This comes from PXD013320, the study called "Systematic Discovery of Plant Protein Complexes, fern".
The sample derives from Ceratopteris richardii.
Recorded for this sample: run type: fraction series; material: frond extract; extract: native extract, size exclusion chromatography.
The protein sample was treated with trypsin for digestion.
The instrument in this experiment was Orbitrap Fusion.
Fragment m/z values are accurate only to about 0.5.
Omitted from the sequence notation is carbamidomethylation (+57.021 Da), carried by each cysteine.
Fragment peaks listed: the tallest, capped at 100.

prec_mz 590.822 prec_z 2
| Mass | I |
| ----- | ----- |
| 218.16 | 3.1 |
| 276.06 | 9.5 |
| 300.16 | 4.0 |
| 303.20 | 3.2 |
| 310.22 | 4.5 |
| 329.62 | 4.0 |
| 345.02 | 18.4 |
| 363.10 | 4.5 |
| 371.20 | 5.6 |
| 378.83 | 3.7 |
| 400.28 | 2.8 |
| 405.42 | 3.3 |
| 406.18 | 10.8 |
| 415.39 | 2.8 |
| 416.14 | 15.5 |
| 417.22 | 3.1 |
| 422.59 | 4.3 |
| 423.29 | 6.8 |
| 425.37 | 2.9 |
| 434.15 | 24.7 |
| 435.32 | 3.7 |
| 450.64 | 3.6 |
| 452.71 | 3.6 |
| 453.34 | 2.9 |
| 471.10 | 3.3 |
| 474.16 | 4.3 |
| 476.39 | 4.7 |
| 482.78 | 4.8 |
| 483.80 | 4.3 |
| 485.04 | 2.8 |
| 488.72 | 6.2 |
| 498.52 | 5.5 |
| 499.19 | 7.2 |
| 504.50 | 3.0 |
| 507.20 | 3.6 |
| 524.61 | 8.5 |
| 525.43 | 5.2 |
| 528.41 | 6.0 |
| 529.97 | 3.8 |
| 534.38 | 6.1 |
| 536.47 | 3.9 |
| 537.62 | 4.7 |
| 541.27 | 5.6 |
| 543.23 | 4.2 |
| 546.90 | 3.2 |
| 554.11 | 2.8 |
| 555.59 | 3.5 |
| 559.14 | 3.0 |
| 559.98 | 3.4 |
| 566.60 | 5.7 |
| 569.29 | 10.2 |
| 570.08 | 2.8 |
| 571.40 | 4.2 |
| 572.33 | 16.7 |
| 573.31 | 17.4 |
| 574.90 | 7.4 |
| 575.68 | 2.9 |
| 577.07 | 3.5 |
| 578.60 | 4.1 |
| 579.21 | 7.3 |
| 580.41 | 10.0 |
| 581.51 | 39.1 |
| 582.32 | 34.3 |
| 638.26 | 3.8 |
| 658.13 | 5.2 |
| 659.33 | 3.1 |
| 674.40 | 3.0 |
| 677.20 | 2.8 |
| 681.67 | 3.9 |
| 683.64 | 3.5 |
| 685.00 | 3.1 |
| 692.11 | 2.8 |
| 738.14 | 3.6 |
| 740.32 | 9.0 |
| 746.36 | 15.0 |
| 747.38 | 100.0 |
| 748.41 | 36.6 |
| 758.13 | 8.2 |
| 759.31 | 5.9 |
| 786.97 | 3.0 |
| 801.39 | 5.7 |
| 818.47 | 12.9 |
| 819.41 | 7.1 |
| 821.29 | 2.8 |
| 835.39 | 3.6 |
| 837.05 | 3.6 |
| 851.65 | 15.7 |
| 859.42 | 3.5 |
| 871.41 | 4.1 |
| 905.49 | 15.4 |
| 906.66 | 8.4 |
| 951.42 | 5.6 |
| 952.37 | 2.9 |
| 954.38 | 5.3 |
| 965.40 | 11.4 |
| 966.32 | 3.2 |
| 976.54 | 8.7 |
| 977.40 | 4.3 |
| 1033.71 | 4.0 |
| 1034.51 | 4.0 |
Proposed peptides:
  FGASAPAGVLYK (prob. 0.99)
Modifications: none
Molecular formula: C56H85N13O15
Intensity explained: 47%
Order not fixed by the main ion series: F1-G2, P6-A7, G8-V9
Peak annotations:
310.22 → y2
423.29 → y3
579.21 → y5
747.38 → y7
818.47 → y8
905.49 → y9
976.54 → y10
276.06 → b3
363.10 → b4
434.15 → b5
871.41 → b10
1034.51 → b11
801.39 → y8-NH3
345.02 → b4-H2O
416.14 → b5-H2O
740.32 → b9-H2O
406.18 → a5 or y3-NH3
581.51 → p-H2O^2
417.22 → b5-H2O 13C
435.32 → b5 13C
748.41 → y7 13C
819.41 → y8 13C
906.66 → y9 13C
977.40 → y10 13C